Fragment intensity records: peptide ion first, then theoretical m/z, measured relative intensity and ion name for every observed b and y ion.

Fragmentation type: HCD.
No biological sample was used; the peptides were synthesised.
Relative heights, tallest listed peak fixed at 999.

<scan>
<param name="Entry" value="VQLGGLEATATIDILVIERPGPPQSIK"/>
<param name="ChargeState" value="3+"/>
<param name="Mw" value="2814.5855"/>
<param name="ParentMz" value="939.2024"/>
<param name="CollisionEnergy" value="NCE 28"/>
<mzs>147.113 228.134 260.197 341.218 398.240 455.261 568.345 611.351 669.393 768.425 773.969 823.467 831.483 888.025 974.067 979.568 1024.591 1060.110 1108.611 1124.631 1181.173 1209.684 1221.695 1238.194 1294.737 1320.763 1433.848 1546.932 1661.958 1775.043</mzs>
<intensities>60 999 46 172 56 51 68 34 60 42 58 192 67 56 287 100 354 371 204 517 82 216 187 640 636 179 135 57 94 45</intensities>
<assignment>"y1+" "b2+" "y2+" "b3+" "b4+" "b5+" "b6+" "y11++" "y6+" "b8+" "y14++" "y8+" "y15++" "y16++" "y18++" "y9+" "y19++" "y20++" "y10+" "y21++" "y22++" "y23++" "y11+" "y24++" "y25++" "y12+" "y13+" "y14+" "y15+" "y16+"</assignment>
</scan>

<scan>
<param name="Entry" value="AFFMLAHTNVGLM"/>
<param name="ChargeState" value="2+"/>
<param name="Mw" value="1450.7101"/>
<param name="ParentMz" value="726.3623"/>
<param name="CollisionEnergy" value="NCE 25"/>
<mzs>150.058 219.113 263.142 320.164 366.181 419.232 497.222 517.250 533.275 543.775 566.784 595.295 610.306 617.310 634.323 651.837 681.343 771.382 818.402 842.419 919.449 955.503 1033.492 1086.543 1132.561 1189.582 1233.612 1302.666</mzs>
<intensities>719 248 338 164 253 71 69 125 11 5 142 325 53 34 12 66 27 70 61 156 68 155 228 147 504 999 127 258</intensities>
<assignment>"y1+" "b2+" "y2+" "y3+" "b3+" "y4+" "b4+" "b9++" "y5+" "y10++" "b10++" "b11++" "b5+" "y11++" "y6+" "b12++" "b6+" "y7+" "b7+" "y8+" "b8+" "y9+" "b9+" "y10+" "b10+" "b11+" "y11+" "b12+"</assignment>
</scan>

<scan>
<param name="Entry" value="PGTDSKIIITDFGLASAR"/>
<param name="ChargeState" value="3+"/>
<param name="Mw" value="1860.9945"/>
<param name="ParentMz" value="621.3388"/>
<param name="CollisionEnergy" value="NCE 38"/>
<mzs>155.081 175.119 256.129 333.188 350.187 371.156 404.225 517.309 574.331 586.283 699.367 721.399 812.451 836.426 937.474 1050.558 1163.642</mzs>
<intensities>631 999 119 225 165 281 362 225 948 365 405 954 270 537 706 321 201</intensities>
<assignment>"b2+" "y1+" "b3+" "y3+" "b7++" "b4+" "y4+" "y5+" "y6+" "b6+" "b7+" "y7+" "b8+" "y8+" "y9+" "y10+" "y11+"</assignment>
</scan>

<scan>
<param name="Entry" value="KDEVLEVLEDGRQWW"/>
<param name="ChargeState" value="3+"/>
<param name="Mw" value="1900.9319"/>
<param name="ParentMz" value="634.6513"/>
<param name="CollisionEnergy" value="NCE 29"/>
<mzs>187.090 205.097 244.129 293.166 357.687 373.172 391.176 407.221 424.196 463.763 472.240 488.717 545.259 585.324 675.336 692.359 714.367 732.358 756.389 813.435 847.385 849.428 887.426 926.519 976.427 1055.562 1089.511 1170.589 1188.580</mzs>
<intensities>15 477 47 19 70 43 95 79 26 31 129 25 63 210 30 140 769 359 377 999 710 295 14 226 673 25 160 13 15</intensities>
<assignment>"b3++" "y1+" "b2+" "b5++" "b6++" "b3+" "y2+" "b7++" "y6++" "b8++" "b4+" "y7++" "y8++" "b5+" "y4+" "b12++" "b6+" "y5+" "b13++" "b7+" "y6+" "b14++" "y14++" "b8+" "y7+" "b9+" "y8+" "b10+" "y9+"</assignment>
</scan>

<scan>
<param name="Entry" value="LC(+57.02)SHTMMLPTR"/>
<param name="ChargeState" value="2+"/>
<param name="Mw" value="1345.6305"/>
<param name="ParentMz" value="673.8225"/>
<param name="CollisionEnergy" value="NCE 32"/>
<mzs>175.119 274.122 276.167 361.154 373.219 486.303 493.749 498.213 537.265 599.261 617.280 617.344 730.301 748.384 849.432 861.342 974.426 986.491 1073.523 1233.554</mzs>
<intensities>219 212 21 45 459 212 300 107 158 138 217 193 57 599 999 119 67 262 563 39</intensities>
<assignment>"y1+" "b2+" "y2+" "b3+" "y3+" "y4+" "y8++" "b4+" "y9++" "b5+" "y10++" "y5+" "b6+" "y6+" "y7+" "b7+" "b8+" "y8+" "y9+" "y10+"</assignment>
</scan>

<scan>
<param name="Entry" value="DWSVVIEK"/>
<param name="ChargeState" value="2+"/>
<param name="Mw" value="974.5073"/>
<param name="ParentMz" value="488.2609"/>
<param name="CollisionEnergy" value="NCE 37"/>
<mzs>147.113 276.155 302.114 389.239 488.308 587.376 674.408</mzs>
<intensities>625 999 335 741 488 157 707</intensities>
<assignment>"y1+" "y2+" "b2+" "y3+" "y4+" "y5+" "y6+"</assignment>
</scan>